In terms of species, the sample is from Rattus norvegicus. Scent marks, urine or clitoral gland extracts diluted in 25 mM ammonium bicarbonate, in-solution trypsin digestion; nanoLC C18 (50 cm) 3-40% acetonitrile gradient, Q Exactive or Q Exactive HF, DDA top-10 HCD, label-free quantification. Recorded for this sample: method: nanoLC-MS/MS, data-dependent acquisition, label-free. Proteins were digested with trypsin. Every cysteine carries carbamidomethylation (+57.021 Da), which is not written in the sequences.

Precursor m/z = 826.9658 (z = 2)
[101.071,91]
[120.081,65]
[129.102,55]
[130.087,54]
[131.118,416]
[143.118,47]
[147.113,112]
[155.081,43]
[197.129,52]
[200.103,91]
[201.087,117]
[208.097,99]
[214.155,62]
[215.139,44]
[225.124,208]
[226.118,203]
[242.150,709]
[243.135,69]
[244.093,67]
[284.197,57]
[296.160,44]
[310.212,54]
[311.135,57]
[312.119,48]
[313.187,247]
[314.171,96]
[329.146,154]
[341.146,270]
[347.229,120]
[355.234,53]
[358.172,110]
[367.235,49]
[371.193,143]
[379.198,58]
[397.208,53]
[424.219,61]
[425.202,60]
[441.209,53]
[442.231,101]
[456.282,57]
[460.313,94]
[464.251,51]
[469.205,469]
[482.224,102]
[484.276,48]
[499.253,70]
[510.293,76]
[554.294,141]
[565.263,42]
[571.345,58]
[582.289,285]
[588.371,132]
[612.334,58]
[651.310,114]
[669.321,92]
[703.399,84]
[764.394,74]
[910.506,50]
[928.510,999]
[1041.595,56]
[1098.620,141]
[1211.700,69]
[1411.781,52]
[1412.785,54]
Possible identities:
1. LQAELGIPQDQISIK (prob. 99%)
PTMs: none
Elemental formula: C73H125N19O24
Error: +1.5 ppm
Explained intensity: 75%
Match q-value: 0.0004
Stretches of unproven order: L1-Q2, P8-Q9, S13-I14
Fragment matches:
y(8): 928.510
b(2): 242.150
PQDQ internal: 469.205
PQDQI internal: 582.289
PQD internal: 341.146
b(3): 313.187
b(2)-NH3: 225.124
PQ internal: 226.118
QAE internal: 329.146
AELG internal: 371.193
y(10): 1098.620
y(5): 588.371
y(3): 347.229
AE internal: 201.087
y(1): 147.113
b(4): 442.231
AEL internal: 314.171
y(4): 460.313
PQDQIS internal: 669.321
Imm-Q: 101.071
QA internal: 200.103
y(6): 703.399
EL internal: 243.135
y(11): 1211.700
QD internal: 244.093
a(2): 214.155
b(4)-H2O: 424.219
b(4)-NH3: 425.202
b(6): 612.334
y(5)-NH3: 571.345
QAE-H2O internal: 311.135
LGI internal: 284.197
y(9): 1041.595
y(1)-H2O: 129.102
y(13) 13C: 1412.785
y(1)-NH3: 130.087
y(13): 1411.781
y(8)-H2O: 910.506
EL-CO internal: 215.139
b(3)-NH3: 296.160